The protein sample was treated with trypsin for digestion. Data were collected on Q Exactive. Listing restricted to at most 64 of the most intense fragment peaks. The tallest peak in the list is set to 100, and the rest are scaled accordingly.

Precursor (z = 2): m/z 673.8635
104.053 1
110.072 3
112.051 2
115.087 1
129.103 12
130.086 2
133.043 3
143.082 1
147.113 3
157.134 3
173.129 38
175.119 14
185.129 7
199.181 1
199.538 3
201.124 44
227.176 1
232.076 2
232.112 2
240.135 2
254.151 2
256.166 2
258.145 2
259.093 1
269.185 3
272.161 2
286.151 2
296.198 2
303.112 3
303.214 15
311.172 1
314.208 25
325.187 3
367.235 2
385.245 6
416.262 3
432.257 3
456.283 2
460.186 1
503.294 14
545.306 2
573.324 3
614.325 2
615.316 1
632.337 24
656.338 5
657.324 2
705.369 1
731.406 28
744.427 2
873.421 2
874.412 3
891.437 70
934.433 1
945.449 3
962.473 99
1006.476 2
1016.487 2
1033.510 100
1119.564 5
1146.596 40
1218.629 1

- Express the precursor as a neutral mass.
  The expression (m/z − 1.00728) × 2 evaluates to 1345.712 Da.

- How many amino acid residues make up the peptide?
  It has 12 residues.

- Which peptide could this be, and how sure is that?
  SLLAAC(+57.02)VEAEKR [0.90]

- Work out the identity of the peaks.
  y1 175.119, y2 303.214, y3 432.257, y4 503.294, y5 632.337, y6 731.406, y7 891.437, y8 962.473, y9 1033.510, y10 1146.596, b2 201.124, b3 314.208, b4 385.245, b5 456.283, y5-H2O 614.325, y5-NH3 615.316, y7-H2O 873.421, y7-NH3 874.412, y8-NH3 945.449, y9-NH3 1016.487, b3-H2O 296.198, b4-H2O 367.235, a2 173.129, int(AA-CO) 115.087, int(AA) 143.082, int(LA-CO) 157.134, int(LA) 185.129, int(LL-CO) 199.181, int(LL) 227.176, int(AC(+57.02)) 232.076, int(EK-H2O) 240.135, int(LAA) 256.166, int(EK) 258.145, int(AAC(+57.02)) 303.112, int(AC(+57.02)VE) 460.186, immonium C(cam) 133.043

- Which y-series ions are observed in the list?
  y1, y2, y3, y4, y5, y6, y7, y8, y9 and y10.